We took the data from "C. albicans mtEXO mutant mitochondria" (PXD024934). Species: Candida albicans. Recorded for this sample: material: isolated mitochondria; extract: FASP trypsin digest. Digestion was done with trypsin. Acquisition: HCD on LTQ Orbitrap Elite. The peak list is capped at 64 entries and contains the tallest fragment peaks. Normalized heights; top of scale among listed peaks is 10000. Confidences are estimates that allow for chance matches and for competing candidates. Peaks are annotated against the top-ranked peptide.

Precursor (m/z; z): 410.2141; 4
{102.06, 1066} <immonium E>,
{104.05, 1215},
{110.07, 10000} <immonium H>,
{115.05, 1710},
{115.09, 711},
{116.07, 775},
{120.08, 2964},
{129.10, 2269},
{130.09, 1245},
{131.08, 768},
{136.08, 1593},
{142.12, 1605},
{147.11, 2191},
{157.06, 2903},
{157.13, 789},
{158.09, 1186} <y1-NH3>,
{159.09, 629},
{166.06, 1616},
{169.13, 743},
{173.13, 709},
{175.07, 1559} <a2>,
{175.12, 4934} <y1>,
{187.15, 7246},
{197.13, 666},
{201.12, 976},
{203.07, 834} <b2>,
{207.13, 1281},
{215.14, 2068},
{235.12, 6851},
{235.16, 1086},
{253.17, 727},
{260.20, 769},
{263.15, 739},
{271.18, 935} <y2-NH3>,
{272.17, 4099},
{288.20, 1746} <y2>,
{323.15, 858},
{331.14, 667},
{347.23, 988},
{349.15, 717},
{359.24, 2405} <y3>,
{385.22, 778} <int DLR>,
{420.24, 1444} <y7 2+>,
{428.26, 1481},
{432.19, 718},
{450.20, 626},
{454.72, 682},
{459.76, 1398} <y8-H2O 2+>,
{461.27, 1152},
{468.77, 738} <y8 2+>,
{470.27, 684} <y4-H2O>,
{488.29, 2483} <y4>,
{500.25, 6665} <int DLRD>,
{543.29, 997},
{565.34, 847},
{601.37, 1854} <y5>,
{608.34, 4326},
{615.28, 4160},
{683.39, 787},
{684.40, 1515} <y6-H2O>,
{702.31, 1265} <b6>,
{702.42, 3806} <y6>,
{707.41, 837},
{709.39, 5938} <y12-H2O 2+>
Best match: SDLRDDPHTIEALR
ID confidence: secure, 99%
Runners-up: n/a
Modified residues: none
Formula: C68H112N22O25
Calculated mass: 1636.8169 Da
Share of listed intensity explained: 43%
Cleavages seen: 9 of 13
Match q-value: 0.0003
Protein match: GTP-binding protein RHO1 (RHO1, O42825)
Location: 123-136
Measured neutral mass: 1636.827 Da
Order taken from the database: S1-D2, L3-D6